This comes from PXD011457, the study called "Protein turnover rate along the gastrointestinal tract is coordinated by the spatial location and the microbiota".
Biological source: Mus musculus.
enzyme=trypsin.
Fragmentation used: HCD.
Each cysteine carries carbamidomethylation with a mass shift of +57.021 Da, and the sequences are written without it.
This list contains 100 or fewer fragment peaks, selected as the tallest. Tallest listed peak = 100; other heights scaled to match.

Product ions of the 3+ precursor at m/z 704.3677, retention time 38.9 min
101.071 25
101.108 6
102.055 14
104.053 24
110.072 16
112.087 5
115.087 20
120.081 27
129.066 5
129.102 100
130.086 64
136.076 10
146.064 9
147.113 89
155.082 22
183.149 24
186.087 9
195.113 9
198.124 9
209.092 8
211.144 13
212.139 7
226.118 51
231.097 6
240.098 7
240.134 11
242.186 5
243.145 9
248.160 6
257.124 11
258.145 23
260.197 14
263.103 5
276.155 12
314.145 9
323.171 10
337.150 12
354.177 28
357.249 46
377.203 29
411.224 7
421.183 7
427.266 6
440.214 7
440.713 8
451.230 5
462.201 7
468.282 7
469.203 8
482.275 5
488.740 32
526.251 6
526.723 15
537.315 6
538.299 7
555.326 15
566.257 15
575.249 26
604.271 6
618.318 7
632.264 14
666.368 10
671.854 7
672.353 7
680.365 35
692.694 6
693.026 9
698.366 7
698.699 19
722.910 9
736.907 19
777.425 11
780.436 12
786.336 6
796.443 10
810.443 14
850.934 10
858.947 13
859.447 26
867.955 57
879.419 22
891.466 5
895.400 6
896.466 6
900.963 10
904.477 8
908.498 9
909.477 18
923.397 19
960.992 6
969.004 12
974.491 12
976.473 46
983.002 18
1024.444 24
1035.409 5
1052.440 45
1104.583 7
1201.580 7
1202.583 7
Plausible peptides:
* QLRKPRHQEGEIFDTEK	0.90
Molecular formula: C91H147N29O29 | Theoretical neutral mass: 2110.0919 Da | Bond coverage: 6 of 16 | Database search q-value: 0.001 | Protein match: Large ribosomal subunit protein eL6 (Rpl6, P47911) | Residues: 229-245 | Organism: Mus musculus | Neutral mass: 2110.081 Da
Matched peaks:
129.102: y1-H2O
147.113: y1
130.086: y1-NH3
867.955: b14^2+
680.365: b11^2+
377.203: y3
120.081: imm F
859.447: b14-NH3^2+
101.071: a1
258.145: y2-H2O
698.699: precursor-NH3^3+
736.907: b12^2+
983.002: b16^2+
909.477: b15-H2O^2+
110.072: imm H
102.055: imm E
810.443: b13^2+
858.947: b14-H2O^2+
974.491: b16-NH3^2+
276.155: y2
698.366: precursor-H2O^3+
672.353: b11-NH3^2+ iso1
671.854: b11-NH3^2+
101.108: imm K
112.087: imm R-NH3
Probably mixed in: KIGQQPQQPGAPPQQDYTK, 3+, precursor 703.70. Ions: b2 242.186, y2 248.160, y3 411.224, b4 427.266, y4 526.251, b5 555.326, b7 780.436, y7 879.419, b8 908.498, y8 976.473, y11 1201.580